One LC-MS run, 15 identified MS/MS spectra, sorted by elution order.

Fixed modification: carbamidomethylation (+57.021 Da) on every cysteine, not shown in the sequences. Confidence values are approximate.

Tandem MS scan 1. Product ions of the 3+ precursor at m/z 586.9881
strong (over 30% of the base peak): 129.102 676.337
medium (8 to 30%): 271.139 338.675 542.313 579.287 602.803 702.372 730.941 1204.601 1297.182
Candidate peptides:
* IK[GG]AKPTSDKPGSPYR, high
Mods: a diglycine remnant of ubiquitin on K2 | Theoretical neutral mass: 1757.9424 Da | Explained intensity: 71% | Protein: Long-chain-fatty-acid--CoA ligase 4 (Acsl4, Q9QUJ7) | Order not shown by the fragments: I1-K2, A3-K4, P5-K9, G11-R15
Explained peaks:
y(5)	579.287
y(6)	676.337
y(6)++	338.675
y(11)	1204.601
y(11)++	602.803
y(13)++	702.372
b(9)++	542.313

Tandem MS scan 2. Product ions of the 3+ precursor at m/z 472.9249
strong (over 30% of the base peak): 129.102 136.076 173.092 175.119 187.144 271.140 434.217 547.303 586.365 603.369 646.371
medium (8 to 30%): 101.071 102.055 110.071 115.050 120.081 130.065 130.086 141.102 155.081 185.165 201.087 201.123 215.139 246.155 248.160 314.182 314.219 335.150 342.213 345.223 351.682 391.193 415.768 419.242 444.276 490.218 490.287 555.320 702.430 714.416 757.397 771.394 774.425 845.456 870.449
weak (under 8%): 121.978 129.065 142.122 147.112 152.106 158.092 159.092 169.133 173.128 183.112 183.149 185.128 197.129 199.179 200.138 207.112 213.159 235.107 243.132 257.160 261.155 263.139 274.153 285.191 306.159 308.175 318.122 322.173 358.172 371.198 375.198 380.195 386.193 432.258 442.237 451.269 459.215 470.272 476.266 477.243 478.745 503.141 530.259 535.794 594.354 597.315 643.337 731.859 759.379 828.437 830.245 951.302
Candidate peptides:
* LTDK[GG]AQVLVCR, very high
Mods: a diglycine remnant of ubiquitin on K4 | Theoretical neutral mass: 1415.7555 Da | Explained intensity: 34% | Protein: Exportin-6 (Xpo6, Q924Z6) | Order not shown by the fragments: L1-T2, D3-K4
Explained peaks:
y(1)	175.119
y(2)	335.150
y(3)	434.217
y(4)	547.303
y(4)++	274.153
y(5)	646.371
y(6)	774.425
y(7)	845.456
b(2)	215.139
b(5)	643.337
b(5)++	322.173
b(6)	771.394
y(1)-NH3	158.092
y(2)-NH3	318.122
y(6)-NH3	757.397
y(7)-NH3	828.437
y(8)-NH3++	535.794
b(2)-H2O	197.129
a(2)	187.144
internal-K[GG]AQ	442.237
internal-TDK[GG]A	530.259
Imm-Q	101.071

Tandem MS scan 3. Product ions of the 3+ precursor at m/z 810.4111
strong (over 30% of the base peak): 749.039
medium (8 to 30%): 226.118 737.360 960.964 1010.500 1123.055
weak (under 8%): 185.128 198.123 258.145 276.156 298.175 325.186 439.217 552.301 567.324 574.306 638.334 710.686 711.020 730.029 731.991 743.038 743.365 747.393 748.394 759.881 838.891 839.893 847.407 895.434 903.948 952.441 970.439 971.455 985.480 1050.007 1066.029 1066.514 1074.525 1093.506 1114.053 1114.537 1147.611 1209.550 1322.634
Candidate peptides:
* AIPQVK[GG]CNEQPNRVEIYEK, very high
Mods: a diglycine remnant of ubiquitin on K6 | Theoretical neutral mass: 2428.2169 Da | Explained intensity: 68% | Order not shown by the fragments: A1-I2, N8-E9, P11-E15, E18-K19
Explained peaks:
y(2)	276.156
y(3)	439.217
y(4)	552.301
y(9)	1147.611
y(9)++	574.306
y(10)++	638.334
y(12)++	759.881
y(13)++	839.893
y(14)++	960.964
y(15)++	1010.500
y(16)++	1074.525
y(17)++	1123.055
y(17)+++	749.039
b(2)	185.128
y(2)-H2O	258.145
y(14)-NH3++	952.441
y(17)-H2O++	1114.053
y(17)-NH3++	1114.537
internal-PQV	325.186
internal-PQVK[GG]	567.324

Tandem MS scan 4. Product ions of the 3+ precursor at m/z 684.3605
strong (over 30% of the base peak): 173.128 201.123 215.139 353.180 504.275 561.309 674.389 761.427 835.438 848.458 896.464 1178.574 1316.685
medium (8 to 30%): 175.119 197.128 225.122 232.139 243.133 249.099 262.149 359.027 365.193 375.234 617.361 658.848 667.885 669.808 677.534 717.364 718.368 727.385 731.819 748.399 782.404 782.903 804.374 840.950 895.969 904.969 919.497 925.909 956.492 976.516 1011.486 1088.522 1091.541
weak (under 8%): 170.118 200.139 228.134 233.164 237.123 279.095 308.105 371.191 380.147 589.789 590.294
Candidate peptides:
* EIQVQHPAAK[GG]SMIEISR, very high
Mods: a diglycine remnant of ubiquitin on K10 | Theoretical neutral mass: 2050.0630 Da | Explained intensity: 58% | Protein: T-complex protein 1 subunit gamma (Cct3, P80318) | Order not shown by the fragments: E1-I2, V4-Q5, P7-K10
Explained peaks:
y(1)	175.119
y(2)	262.149
y(3)	375.234
y(4)	504.275
y(5)	617.361
y(6)	748.399
y(7)	835.438
y(11)	1316.685
y(11)++	658.848
y(12)++	727.385
y(14)++	840.950
y(15)++	904.969
b(2)	243.133
b(3)	371.191
y(12)-H2O++	718.368
y(13)-H2O++	782.404
y(13)-NH3++	782.903
y(15)-H2O++	895.969
y(15)-NH3++	896.464
b(2)-H2O	225.122
b(3)-H2O	353.180
b(6)-H2O	717.364
b(9)-H2O	956.492
a(2)	215.139
internal-IS-CO	173.128
internal-QV-CO	200.139
internal-IS	201.123
internal-QV	228.134
internal-VQH	365.193

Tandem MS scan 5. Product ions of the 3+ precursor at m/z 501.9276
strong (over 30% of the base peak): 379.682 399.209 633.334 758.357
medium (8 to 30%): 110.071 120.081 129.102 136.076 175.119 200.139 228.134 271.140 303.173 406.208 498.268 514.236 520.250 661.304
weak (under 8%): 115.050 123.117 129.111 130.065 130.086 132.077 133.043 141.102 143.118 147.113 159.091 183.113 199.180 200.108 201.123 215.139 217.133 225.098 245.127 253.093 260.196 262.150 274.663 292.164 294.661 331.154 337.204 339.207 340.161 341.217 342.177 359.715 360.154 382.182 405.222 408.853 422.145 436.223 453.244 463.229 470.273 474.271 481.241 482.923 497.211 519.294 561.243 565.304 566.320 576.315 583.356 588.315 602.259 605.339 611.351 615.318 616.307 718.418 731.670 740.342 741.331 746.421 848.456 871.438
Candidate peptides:
* YK[GG]NILPFDHSR, very high
Mods: a diglycine remnant of ubiquitin on K2 | Theoretical neutral mass: 1502.7630 Da | Explained intensity: 72% | Protein: Tyrosine-protein phosphatase non-receptor type 6 (Ptpn6, P29351) | Order not shown by the fragments: Y1-K2
Explained peaks:
y(1)	175.119
y(2)	262.150
y(3)	399.209
y(3)++	200.108
y(4)	514.236
y(5)	661.304
y(5)++	331.154
y(6)	758.357
y(6)++	379.682
y(7)	871.438
y(7)++	436.223
b(2)	406.208
b(3)	520.250
b(4)	633.334
b(5)	746.421
y(2)-NH3	245.127
y(3)-NH3	382.182
y(4)-NH3	497.211
y(6)-H2O	740.342
y(6)-NH3	741.331
b(4)-H2O	615.318
b(4)-NH3	616.307
a(4)	605.339
internal-NI-CO	200.139
internal-HS	225.098
internal-NI	228.134
internal-DH	253.093
internal-NIL	341.217
internal-PFD	360.154
internal-K[GG]NI	470.273
internal-K[GG]NIL	583.356
Imm-H	110.071
Imm-F	120.081
Imm-Y	136.076

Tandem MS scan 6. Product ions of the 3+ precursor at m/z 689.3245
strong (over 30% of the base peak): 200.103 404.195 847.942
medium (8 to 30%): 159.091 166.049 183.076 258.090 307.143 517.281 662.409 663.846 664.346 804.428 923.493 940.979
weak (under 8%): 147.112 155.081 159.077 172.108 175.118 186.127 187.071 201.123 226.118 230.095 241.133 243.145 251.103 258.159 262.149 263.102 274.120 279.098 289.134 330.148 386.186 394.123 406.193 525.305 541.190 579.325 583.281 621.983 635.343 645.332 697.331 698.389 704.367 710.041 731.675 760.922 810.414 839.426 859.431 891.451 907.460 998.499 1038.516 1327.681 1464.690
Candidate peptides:
* AQFDYDPQK[GG]DNLIPCK, high
Mods: a diglycine remnant of ubiquitin on K9 | Theoretical neutral mass: 2064.9575 Da | Explained intensity: 53% | Protein: 55 kDa erythrocyte membrane protein (Mpp1, P70290) | Order not shown by the fragments: A1-Q2, F3-D6, P7-K9, D10-L12
Explained peaks:
y(1)	147.112
y(2)	307.143
y(3)	404.195
y(4)	517.281
y(7)	859.431
y(10)++	663.846
b(2)	200.103
y(2)-H2O	289.134
y(3)-H2O	386.186
b(2)-NH3	183.076
b(3)-NH3	330.148
a(2)	172.108
internal-PQ	226.118
internal-PC-CO	230.095
internal-DY-CO	251.103
internal-PC	258.090
internal-FD	263.102
internal-DY	279.098
internal-DYD	394.123
internal-FDYD	541.190
internal-DPQK[GG]	583.281
internal-PQK[GG]DNL	810.414

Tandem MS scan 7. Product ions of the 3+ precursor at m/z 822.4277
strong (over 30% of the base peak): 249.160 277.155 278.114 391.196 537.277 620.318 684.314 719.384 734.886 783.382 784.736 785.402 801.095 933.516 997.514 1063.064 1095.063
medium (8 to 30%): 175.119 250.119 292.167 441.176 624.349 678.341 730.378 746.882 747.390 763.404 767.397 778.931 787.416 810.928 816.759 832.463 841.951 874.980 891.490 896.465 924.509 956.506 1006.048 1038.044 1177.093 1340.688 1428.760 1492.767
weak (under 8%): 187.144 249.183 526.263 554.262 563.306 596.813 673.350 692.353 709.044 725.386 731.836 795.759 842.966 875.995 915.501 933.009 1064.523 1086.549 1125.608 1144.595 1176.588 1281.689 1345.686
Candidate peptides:
* IYNYYKKFGYKTIVM[Oxidation]GASFR, very high
Mods: oxidation on M15 | Theoretical neutral mass: 2464.2613 Da | Explained intensity: 88% | Protein: Transaldolase (Taldo1, Q93092) | Order not shown by the fragments: G9-Y10, G16-F19
Explained peaks:
y(1)	175.119
y(5)	537.277
y(6)	684.314
y(7)	783.382
y(8)	896.465
y(9)	997.514
y(10)	1125.608
y(10)++	563.306
y(12)	1345.686
y(12)++	673.350
y(13)	1492.767
y(13)++	746.882
y(14)++	810.928
y(15)++	874.980
y(16)++	956.506
y(17)++	1038.044
y(18)++	1095.063
y(18)+++	730.378
y(19)++	1176.588
y(19)+++	784.736
b(2)	277.155
b(3)	391.196
b(4)	554.262
b(11)++	734.886
b(12)++	785.402
b(13)++	841.951
b(14)++	891.490
y(6)-CH4SO	620.318
y(7)-CH4SO	719.384
y(8)-CH4SO	832.463
y(9)-CH4SO	933.516
y(12)-CH4SO	1281.689
y(13)-CH4SO	1428.760
y(14)-CH4SO++	778.931
y(16)-CH4SO++	924.509
y(17)-CH4SO++	1006.048
y(18)-CH4SO++	1063.064
y(18)-NH3++	1086.549
y(19)-CH4SO++	1144.595
a(2)	249.160
a(4)	526.263
p-CH4SO+++	801.095
p-NH3+++	816.759
internal-YN-CO	250.119
internal-YN	278.114
internal-YK	292.167
internal-YNY	441.176
y(19)++ isotope	1177.093

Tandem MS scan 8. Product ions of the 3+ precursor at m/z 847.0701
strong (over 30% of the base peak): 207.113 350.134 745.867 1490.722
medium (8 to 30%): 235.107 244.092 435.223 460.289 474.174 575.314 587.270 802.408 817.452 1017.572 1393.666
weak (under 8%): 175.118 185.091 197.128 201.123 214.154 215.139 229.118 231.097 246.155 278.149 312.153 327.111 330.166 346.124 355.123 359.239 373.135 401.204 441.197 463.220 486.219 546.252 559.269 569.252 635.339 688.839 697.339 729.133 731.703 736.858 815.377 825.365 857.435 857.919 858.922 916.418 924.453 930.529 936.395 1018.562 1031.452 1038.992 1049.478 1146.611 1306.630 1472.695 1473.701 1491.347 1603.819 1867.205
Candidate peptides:
* YADLTEDQLPSCESLK[GG]DTIAR, very high
Mods: a diglycine remnant of ubiquitin on K16 | Theoretical neutral mass: 2538.1908 Da | Explained intensity: 87% | Protein: Phosphoglycerate mutase 1 (Pgam1, Q9DBJ1) | Order not shown by the fragments: Y1-A2, T5-Q8
Explained peaks:
y(1)	175.118
y(2)	246.155
y(3)	359.239
y(4)	460.289
y(5)	575.314
y(6)	817.452
y(7)	930.529
y(8)	1017.572
y(9)	1146.611
y(10)	1306.630
y(11)	1393.666
y(11)++	697.339
y(12)	1490.722
y(12)++	745.867
y(13)	1603.819
y(13)++	802.408
y(17)++	1038.992
b(2)	235.107
b(3)	350.134
b(4)	463.220
b(8)	936.395
b(9)	1049.478
y(12)-NH3	1473.701
y(12)-H2O++	736.858
y(14)-H2O++	857.435
y(14)-NH3++	857.919
b(5)-H2O	546.252
a(2)	207.113
a(4)	435.223
internal-PS	185.091
internal-LT-H2O	197.128
internal-SL	201.123
internal-LT	215.139
internal-DL	229.118
internal-TE	231.097
internal-DQ	244.092
internal-DLT-H2O	312.153
internal-DLT	330.166
internal-TED	346.124
internal-EDQ-H2O	355.123
internal-EDQ	373.135
internal-ADLT	401.204
internal-EDQL	486.219

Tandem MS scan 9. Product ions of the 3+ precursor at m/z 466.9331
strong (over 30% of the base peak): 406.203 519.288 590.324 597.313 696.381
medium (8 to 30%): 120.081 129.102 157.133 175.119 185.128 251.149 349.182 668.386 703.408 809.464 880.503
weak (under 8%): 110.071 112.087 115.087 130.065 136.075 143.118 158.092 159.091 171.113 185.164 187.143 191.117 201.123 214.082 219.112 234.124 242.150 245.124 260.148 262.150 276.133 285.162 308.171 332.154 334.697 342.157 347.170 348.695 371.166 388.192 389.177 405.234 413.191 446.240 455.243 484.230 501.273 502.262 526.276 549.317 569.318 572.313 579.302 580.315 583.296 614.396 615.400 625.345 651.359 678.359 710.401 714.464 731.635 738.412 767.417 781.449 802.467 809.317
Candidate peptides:
* LHGFAAVLAIGSSR, very high
Mods: none | Theoretical neutral mass: 1397.7779 Da | Explained intensity: 89% | Protein: E3 ubiquitin-protein ligase UBR4 (Ubr4, A2AN08) | Order not shown by the fragments: L1-H2
Explained peaks:
y(1)	175.119
y(2)	262.150
y(3)	349.182
y(4)	406.203
y(5)	519.288
y(5)++	260.148
y(6)	590.324
y(7)	703.408
b(2)	251.149
b(3)	308.171
b(4)	455.243
b(5)	526.276
b(6)	597.313
b(7)	696.381
b(7)++	348.695
b(8)	809.464
b(8)++	405.234
b(9)	880.503
b(12)++	569.318
y(1)-NH3	158.092
y(2)-NH3	245.124
y(3)-NH3	332.154
y(4)-H2O	388.192
y(4)-NH3	389.177
y(5)-H2O	501.273
y(5)-NH3	502.262
y(6)-H2O	572.313
b(6)-H2O	579.302
a(7)	668.386
internal-AV-CO	143.118
internal-LA-CO	157.133
internal-AV	171.113
internal-LA	185.128
internal-FA-CO	191.117
internal-FA	219.112
internal-AAV	242.150
internal-GFA	276.133
internal-HGF	342.157
internal-GFAA	347.170
internal-HGFA	413.191
Imm-H	110.071
Imm-R-NH3	112.087
Imm-F	120.081

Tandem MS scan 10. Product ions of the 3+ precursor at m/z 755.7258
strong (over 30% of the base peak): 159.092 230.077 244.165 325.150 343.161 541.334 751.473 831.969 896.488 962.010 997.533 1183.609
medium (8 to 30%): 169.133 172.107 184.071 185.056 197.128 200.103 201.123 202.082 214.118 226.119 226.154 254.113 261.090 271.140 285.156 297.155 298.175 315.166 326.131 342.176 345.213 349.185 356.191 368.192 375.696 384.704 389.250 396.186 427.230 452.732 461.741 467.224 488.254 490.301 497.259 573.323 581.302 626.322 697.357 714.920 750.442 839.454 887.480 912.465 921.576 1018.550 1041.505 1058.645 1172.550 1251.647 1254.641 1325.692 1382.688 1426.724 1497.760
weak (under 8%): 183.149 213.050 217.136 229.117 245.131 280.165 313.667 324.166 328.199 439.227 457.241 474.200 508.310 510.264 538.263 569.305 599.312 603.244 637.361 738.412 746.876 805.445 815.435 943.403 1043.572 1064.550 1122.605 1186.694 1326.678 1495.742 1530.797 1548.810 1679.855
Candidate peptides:
* QAAAAAAAAAATAAWTGTTFTK[GG]K, high
* QAAAAAAAAAATAAWTGTTFTKK[GG], very low
The doubt is over which residue is modified.
Mods: a diglycine remnant of ubiquitin on K22 | Theoretical neutral mass: 2264.1549 Da | Explained intensity: 31% | Protein: Zinc finger RNA-binding protein (Zfr, O88532) | Order not shown by the fragments: Q1-A2, A11-T12, K22-K23
Explained peaks under the best match:
y(2)	389.250
y(3)	490.301
y(4)	637.361
y(5)	738.412
y(6)	839.454
y(7)	896.488
y(8)	997.533
y(9)	1183.609
y(10)	1254.641
y(11)	1325.692
y(13)	1497.760
b(2)	200.103
b(3)	271.140
b(4)	342.176
b(8)	626.322
b(9)	697.357
b(17)	1426.724
b(3)-NH3	254.113
b(4)-H2O	324.166
b(4)-NH3	325.150
b(5)-NH3	396.186
b(6)-NH3	467.224
b(7)-NH3	538.263
b(14)-H2O	1064.550
a(2)	172.107
internal-AAA	214.118
internal-AAAA	285.156
internal-AAAT	315.166
Imm-W	159.092

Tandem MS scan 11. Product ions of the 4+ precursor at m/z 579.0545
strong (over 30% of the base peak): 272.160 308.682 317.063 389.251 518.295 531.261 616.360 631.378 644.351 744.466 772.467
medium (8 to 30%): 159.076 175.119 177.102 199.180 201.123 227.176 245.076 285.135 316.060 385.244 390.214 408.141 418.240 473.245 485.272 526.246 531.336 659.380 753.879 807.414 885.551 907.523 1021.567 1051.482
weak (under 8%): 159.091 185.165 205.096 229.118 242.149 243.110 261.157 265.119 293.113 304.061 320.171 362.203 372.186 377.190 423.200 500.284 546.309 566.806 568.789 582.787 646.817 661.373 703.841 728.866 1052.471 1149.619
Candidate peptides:
* YRGPGIYEDLQNYILEK[GG]K, very high
Mods: a diglycine remnant of ubiquitin on K17 | Theoretical neutral mass: 2312.1801 Da | Explained intensity: 56% | Protein: Thioredoxin-related transmembrane protein 4 (Tmx4, Q8C0L0) | Order not shown by the fragments: Y1-R2, P4-I6, E8-D9, K17-K18
Explained peaks:
y(2)	389.251
y(3)	518.295
y(4)	631.378
y(5)	744.466
y(6)	907.523
y(7)	1021.567
y(8)	1149.619
b(2)	320.171
b(3)	377.190
b(6)	644.351
b(7)	807.414
b(9)	1051.482
b(9)++	526.246
b(10)++	582.787
b(11)++	646.817
b(12)++	703.841
y(3)-H2O	500.284
y(8)-NH3++	566.806
a(6)	616.360
internal-IL-CO	199.180
internal-DL-CO	201.123
internal-IL	227.176
internal-DL	229.118
internal-LQ	242.149
internal-QN	243.110
internal-ED	245.076
internal-YE-CO	265.119
internal-YE	293.113
internal-EK[GG]	372.186
internal-YED	408.141
internal-LEK[GG]	485.272

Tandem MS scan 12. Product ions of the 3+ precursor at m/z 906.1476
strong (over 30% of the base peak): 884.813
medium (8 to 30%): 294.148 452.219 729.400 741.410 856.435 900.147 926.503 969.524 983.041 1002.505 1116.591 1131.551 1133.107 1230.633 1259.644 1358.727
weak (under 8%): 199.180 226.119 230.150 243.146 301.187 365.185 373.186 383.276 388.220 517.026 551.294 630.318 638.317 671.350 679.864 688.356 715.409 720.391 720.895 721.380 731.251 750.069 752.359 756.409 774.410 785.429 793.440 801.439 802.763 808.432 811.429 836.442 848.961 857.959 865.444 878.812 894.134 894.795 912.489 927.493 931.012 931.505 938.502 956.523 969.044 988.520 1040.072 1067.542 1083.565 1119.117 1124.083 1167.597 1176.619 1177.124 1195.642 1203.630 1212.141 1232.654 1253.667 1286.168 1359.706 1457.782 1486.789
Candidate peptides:
* LIRGWDDLFNKVKEHINSVSAM[Oxidation]K, very high
Mods: oxidation on M22 | Theoretical neutral mass: 2715.4167 Da | Explained intensity: 83% | Protein: Cytoplasmic dynein 1 heavy chain 1 (Dync1h1, Q9JHU4) | Order not shown by the fragments: L1-R3, G4-D6, M22-K23
Explained peaks:
y(2)	294.148
y(3)	365.185
y(4)	452.219
y(5)	551.294
y(6)	638.317
y(7)	752.359
y(8)	865.444
y(9)	1002.505
y(10)	1131.551
y(11)	1259.644
y(11)++	630.318
y(13)	1486.789
y(16)++	931.012
y(17)++	988.520
y(20)++	1167.597
b(3)	383.276
b(6)	741.410
b(7)	856.435
b(8)	969.524
b(9)	1116.591
b(10)	1230.633
b(11)	1358.727
b(11)++	679.864
b(12)	1457.782
b(12)++	729.400
b(13)++	793.440
b(14)++	857.959
b(15)++	926.503
b(16)++	983.041
b(17)++	1040.072
b(18)++	1083.565
b(19)++	1133.107
b(20)++	1176.619
b(21)++	1212.141
y(2)-CH4SO	230.150
y(3)-CH4SO	301.187
y(4)-CH4SO	388.220
y(9)-CH4SO	938.502
y(11)-CH4SO	1195.642
y(17)-CH4SO++	956.523
b(11)-NH3++	671.350
b(12)-H2O++	720.391
b(12)-NH3++	720.895
b(14)-H2O++	848.961
b(21)-NH3++	1203.630
a(2)	199.180
p-CH4SO+++	884.813
p-H2O+++	900.147
internal-NK	243.146
y(16)++ isotope	931.505
b(20)++ isotope	1177.124

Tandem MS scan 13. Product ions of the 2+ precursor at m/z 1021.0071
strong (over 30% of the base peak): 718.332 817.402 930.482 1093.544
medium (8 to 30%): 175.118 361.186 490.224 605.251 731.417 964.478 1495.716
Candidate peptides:
* IGLDFCK[GG]YLVLDEADR, very high
Mods: a diglycine remnant of ubiquitin on K7 | Theoretical neutral mass: 2039.9986 Da | Explained intensity: 91% | Order not shown by the fragments: I1-F5, C6-K7, A14-D15
Explained peaks:
y(1)	175.118
y(3)	361.186
y(4)	490.224
y(5)	605.251
y(6)	718.332
y(7)	817.402
y(8)	930.482
y(9)	1093.544
y(11)	1495.716

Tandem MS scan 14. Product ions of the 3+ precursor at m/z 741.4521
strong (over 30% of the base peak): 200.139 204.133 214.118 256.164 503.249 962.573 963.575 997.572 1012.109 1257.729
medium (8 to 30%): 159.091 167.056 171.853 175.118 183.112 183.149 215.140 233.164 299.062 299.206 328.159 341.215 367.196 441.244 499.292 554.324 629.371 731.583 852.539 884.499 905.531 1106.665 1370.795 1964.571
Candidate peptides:
* AKVNVNLLIFLLNKKFYGK, high
Mods: none | Theoretical neutral mass: 2221.3351 Da | Explained intensity: 61% | Protein: Ras GTPase-activating-like protein IQGAP1 (Iqgap1, Q9JKF1) | Order not shown by the fragments: A1-K2, N4-L8, F10-L11, N13-F16, G18-K19
Explained peaks:
y(2)	204.133
y(3)	367.196
y(7)	884.499
y(8)	997.572
y(8)++	499.292
y(10)	1257.729
y(10)++	629.371
y(11)	1370.795
y(16)++	962.573
y(17)++	1012.109
b(2)	200.139
b(3)	299.206
b(8)	852.539
b(2)-NH3	183.112
internal-VN	214.118
internal-NVN	328.159
internal-NLL	341.215
internal-NVNL	441.244

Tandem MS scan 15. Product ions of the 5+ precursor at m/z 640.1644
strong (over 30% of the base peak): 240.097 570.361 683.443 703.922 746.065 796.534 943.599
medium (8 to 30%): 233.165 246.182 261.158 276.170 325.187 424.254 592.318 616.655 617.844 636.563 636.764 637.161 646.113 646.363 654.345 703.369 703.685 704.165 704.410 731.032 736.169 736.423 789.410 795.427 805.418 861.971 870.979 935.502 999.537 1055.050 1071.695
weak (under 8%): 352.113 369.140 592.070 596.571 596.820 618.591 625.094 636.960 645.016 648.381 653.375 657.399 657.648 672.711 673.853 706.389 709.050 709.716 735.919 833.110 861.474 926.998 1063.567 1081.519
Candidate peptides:
* QQEGESRLNLVQRNVNIFKFIIPNIVK, high
Mods: none | Theoretical neutral mass: 3195.7881 Da | Explained intensity: 52% | Protein: L-lactate dehydrogenase A chain (Ldha, P06151) | Order not shown by the fragments: Q1-V11, Q12-F18, P23-I25, V26-K27
Explained peaks:
y(2)	246.182
y(5)	570.361
y(6)	683.443
y(7)	796.534
y(8)	943.599
y(9)	1071.695
y(16)+++	648.381
b(18)++	1063.567
b(2)-NH3	240.097
b(3)-NH3	369.140
b(18)-NH3++	1055.050
p-H2O^5	636.563
p-NH3^5	636.764
internal-IF-CO	233.165
internal-IF	261.158
internal-FK	276.170
internal-IPN	325.187
internal-PNIV	424.254
p-NH3^5 isotope	636.960
p-NH3^5 2nd isotope	637.161

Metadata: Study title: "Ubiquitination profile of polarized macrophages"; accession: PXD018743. Organism of origin: Mus musculus. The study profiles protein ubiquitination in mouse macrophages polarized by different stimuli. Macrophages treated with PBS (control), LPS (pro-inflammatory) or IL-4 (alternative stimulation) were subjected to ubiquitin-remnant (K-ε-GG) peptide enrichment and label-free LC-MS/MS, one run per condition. Recorded for this sample: material: macrophages; treatment: lipopolysaccharide; extract: K-ε-GG ubiquitin remnant peptide enrichment. enzyme=trypsin. Instrument = Q Exactive; fragmentation = HCD.